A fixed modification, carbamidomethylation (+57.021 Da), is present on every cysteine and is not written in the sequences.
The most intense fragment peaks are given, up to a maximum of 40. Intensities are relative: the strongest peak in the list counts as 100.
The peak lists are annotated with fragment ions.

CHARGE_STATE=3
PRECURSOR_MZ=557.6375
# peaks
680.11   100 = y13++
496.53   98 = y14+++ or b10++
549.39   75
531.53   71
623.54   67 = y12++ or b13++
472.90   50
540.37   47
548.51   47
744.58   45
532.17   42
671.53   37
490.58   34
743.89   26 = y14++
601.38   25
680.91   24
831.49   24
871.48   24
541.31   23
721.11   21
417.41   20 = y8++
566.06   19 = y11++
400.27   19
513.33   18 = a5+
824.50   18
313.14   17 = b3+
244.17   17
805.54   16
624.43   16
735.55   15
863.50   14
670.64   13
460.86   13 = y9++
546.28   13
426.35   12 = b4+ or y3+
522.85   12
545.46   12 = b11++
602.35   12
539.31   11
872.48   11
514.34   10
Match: ALQIDPLSPGPGVHNR
Probability correct: 90%
PTMs: none
Mass error: +0.4 ppm
Bonds covered: 6 of 15
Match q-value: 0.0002
Residues whose order the peaks leave open: A1-L2, I4-D5, P6-L7, P9-P11, G12-R16

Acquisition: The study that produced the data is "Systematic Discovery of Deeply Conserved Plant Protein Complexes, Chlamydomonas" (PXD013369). Species: Chlamydomonas reinhardtii. The sample: run type: fraction series; strain: UTEX 2337 (cell wall-less); material: whole cells; extract: nuclear extract (CelLytic PN kit); method: size exclusion fractionation (BioSep-SEC-s4000), Orbitrap Fusion; fraction: 27. Protein cleavage by trypsin. Expect fragment mass errors of up to 0.5 m/z.